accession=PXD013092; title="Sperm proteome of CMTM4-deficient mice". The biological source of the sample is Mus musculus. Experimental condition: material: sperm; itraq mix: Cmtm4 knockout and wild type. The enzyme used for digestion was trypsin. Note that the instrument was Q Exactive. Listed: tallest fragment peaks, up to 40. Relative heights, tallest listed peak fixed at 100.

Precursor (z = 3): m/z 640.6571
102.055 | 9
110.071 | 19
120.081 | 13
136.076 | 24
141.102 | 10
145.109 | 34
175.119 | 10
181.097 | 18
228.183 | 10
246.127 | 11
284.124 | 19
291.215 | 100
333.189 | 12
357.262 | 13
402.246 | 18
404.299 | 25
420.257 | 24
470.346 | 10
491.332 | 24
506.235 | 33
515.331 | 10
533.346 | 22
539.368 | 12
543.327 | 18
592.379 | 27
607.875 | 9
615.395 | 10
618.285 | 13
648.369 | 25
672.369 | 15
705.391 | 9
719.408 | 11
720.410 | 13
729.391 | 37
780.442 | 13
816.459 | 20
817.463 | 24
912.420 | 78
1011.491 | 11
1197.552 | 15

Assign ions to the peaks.
y1 +K[iTRAQ4plex]	291.215
y2 +L	404.299
y3 +S	491.332
y4 +T	592.379
y6 +GM	780.442
b4	506.235
b8	912.420
b9 +V	1011.491
b11 +EG	1197.552
a1	102.055
imm. Y	136.076
whole tag	145.109

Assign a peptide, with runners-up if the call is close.
[Acetyl]-SYGRPPPDVEGMTSLK[iTRAQ4plex], very high, 99%

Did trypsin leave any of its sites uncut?
Zero.

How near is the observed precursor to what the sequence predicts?
Compared with the calculated m/z (640.6600), the error amounts to -4.5 ppm.

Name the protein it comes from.
Serine/arginine-rich splicing factor 2 (Srsf2, Q62093), residues 2 to 17.

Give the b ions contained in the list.
b4, b8, b9 and b11.